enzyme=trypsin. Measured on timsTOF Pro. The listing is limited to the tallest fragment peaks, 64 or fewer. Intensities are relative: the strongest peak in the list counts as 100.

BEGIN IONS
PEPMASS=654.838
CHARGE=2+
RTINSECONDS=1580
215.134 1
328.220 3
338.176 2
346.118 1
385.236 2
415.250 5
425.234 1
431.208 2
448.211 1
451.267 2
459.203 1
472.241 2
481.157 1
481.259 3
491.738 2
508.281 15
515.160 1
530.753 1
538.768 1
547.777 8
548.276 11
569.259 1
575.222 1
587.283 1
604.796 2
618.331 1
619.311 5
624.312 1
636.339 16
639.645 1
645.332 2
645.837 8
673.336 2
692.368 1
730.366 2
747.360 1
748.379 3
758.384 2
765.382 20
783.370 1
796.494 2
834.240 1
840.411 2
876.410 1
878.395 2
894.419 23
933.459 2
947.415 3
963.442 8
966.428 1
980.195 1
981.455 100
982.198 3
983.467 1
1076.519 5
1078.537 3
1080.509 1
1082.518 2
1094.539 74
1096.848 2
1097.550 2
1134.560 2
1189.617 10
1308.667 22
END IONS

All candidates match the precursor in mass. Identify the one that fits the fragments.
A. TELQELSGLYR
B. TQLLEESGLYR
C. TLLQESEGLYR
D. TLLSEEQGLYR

TLLSEEQGLYR, listed as D. For the b and y ions, the match counts are 5 for A, 4 for B, 8 for C and 13 for D.

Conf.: confident
Peaks accounted for: 338.176 is y2, 451.267 is y3, 508.281 is y4, 636.339 is y5, 765.382 is y6, 894.419 is y7, 981.455 is y8, 1094.539 is y9, 547.777 is y9++, 215.134 is b2, 328.220 is b3, 415.250 is b4, 673.336 is b6, 1134.560 is b10, 619.311 is y5-NH3, 747.360 is y6-H2O, 876.410 is y7-H2O, 963.442 is y8-H2O, 1076.519 is y9-H2O, 538.768 is y9-H2O++, 1189.617 is y10-H2O, 783.370 is b7-H2O, 840.411 is b8-H2O, 645.837 is precursor-H2O++, 1308.667 is precursor, 459.203 is internal-LSEE